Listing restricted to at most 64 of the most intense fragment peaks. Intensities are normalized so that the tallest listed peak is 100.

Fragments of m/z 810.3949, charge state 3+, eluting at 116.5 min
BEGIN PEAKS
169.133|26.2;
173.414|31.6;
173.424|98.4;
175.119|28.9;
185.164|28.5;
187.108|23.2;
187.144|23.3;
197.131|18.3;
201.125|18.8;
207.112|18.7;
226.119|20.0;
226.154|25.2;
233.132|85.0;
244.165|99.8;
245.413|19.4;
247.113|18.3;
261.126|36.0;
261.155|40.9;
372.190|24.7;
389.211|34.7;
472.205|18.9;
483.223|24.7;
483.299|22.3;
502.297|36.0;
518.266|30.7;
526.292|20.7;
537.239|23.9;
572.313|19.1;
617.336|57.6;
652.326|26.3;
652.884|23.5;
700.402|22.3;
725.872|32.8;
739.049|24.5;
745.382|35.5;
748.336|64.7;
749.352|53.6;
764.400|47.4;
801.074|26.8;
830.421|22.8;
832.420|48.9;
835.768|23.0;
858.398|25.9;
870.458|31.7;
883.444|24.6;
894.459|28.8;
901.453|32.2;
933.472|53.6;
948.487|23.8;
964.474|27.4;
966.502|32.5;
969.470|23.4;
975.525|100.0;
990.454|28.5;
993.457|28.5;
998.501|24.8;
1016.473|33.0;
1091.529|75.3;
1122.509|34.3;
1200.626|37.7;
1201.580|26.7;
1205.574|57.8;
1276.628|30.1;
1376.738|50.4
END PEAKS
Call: M(+15.99)ISGLVFLEM(+15.99)ANGTTSNEIQNK
How sure: 99%
Modified residues: oxidation on M1 and oxidation on M10; Formula: C102H169N27O37S2; Calculated mass: 2428.1614 Da; Precursor error: +0.6 ppm; Matched intensity: 31%; Source protein: Cell wall-binding repeat protein (CLOSTASPAR_06705, C0DBP8); Precursor neutral mass: 2428.163 Da; Order not fixed by the main ion series: M1-I2, S3-L5, L8-A11, G13-T14, N17-E18, N21-K22
Interpreted peaks:
| m/z | ion |
|---|---|
| 233.132 | a2 |
| 261.126 | b2 |
| 261.155 | y2 |
| 372.190 | y3-NH3 |
| 389.211 | y3 |
| 502.297 | y4 |
| 518.266 | b5 |
| 537.239 | internal FLEM(+15.99) |
| 617.336 | b6 |
| 700.402 | b7-CH4SO |
| 745.382 | y6 |
| 764.400 | b7 |
| 832.420 | y7 |
| 933.472 | y8 |
| 1091.529 | y10 |
| 1205.574 | y11 |

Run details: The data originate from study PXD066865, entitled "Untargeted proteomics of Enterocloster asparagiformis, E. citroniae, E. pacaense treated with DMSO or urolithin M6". Sample details: material: cell lysate; treatment: vehicle (DMSO); time: 4 h. Digestion was done with trypsin. MS used: Orbitrap Fusion.